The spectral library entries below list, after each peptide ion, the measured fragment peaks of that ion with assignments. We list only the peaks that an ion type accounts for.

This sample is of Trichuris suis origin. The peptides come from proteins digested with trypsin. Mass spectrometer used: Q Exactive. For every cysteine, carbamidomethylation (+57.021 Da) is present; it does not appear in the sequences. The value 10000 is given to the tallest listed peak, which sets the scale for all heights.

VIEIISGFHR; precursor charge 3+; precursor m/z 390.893
86.097 / 10000 "imm(L/I)"
102.055 / 306 "imm(E)"
110.072 / 557 "imm(H)"
120.081 / 517 "imm(F)"
158.093 / 194 "y1-NH3"
173.128 / 221 "IS-CO internal"
175.119 / 1302 "y1"
185.165 / 3347 "a2"
201.123 / 274 "IS internal"
213.160 / 779 "b2"
215.139 / 3677 "IE-CO internal"
225.124 / 274 "IE-H2O internal"
243.134 / 1919 "IE internal"
258.638 / 157 "y4++"
295.150 / 265 "y2-NH3"
302.154 / 437 "y5++"
312.178 / 440 "y2"
342.203 / 297 "b3"
356.217 / 178 "IEI internal"
358.694 / 186 "y6++"
429.188 / 170 "SGFH internal"
459.245 / 262 "y3"
516.268 / 1355 "y4"
585.289 / 266 "y5-H2O"
586.276 / 357 "y5-NH3"
603.300 / 4712 "y5"
698.375 / 179 "y6-H2O"
716.384 / 2654 "y6"
829.470 / 567 "y7"
958.509 / 191 "y8"
Match confidence: very high

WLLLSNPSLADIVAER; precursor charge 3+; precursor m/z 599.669
157.097 / 1038 "PS-CO internal"
159.092 / 2961 "imm(W)"
167.082 / 1960 "PS-H2O internal"
175.119 / 4263 "y1"
185.092 / 931 "PS internal"
199.181 / 1346 "LL-CO internal"
201.123 / 1064 "LS internal"
227.176 / 1174 "LL internal"
272.176 / 5571 "a2"
300.172 / 4727 "b2"
304.162 / 701 "y2"
358.171 / 1278 "y3-NH3"
375.199 / 3936 "y3"
413.255 / 2507 "b3"
474.267 / 6875 "y4"
484.239 / 1506 "PSLAD internal"
526.342 / 768 "b4"
587.351 / 7085 "y5"
702.378 / 8198 "y6"
710.392 / 1522 "b6-NH3"
727.414 / 1761 "b6"
773.415 / 10000 "y7"
886.499 / 5269 "y8"
893.486 / 937 "b8-H2O"
973.531 / 1890 "y9"
1070.590 / 1726 "y10"
Match confidence: very high

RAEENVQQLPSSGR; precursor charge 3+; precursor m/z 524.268
175.119 / 1449 "y1"
228.136 / 375 "VQ internal"
252.132 / 1257 "y5++"
257.124 / 373 "QQ internal"
319.171 / 326 "y3"
350.175 / 748 "b6++"
357.190 / 526 "b3"
406.203 / 1155 "y4"
478.235 / 372 "b8++"
485.248 / 530 "y5-H2O"
486.232 / 1700 "b4"
503.257 / 10000 "y5"
572.278 / 346 "a5"
583.248 / 514 "b5-NH3"
600.274 / 6074 "b5"
616.341 / 1652 "y6"
671.346 / 2114 "a6"
699.343 / 2688 "b6"
727.378 / 512 "y7-NH3"
744.399 / 1830 "y7"
799.404 / 405 "a7"
827.401 / 1857 "b7"
855.437 / 346 "y8-NH3"
872.464 / 508 "y8"
927.467 / 952 "a8"
955.459 / 1879 "b8"
Match confidence: very high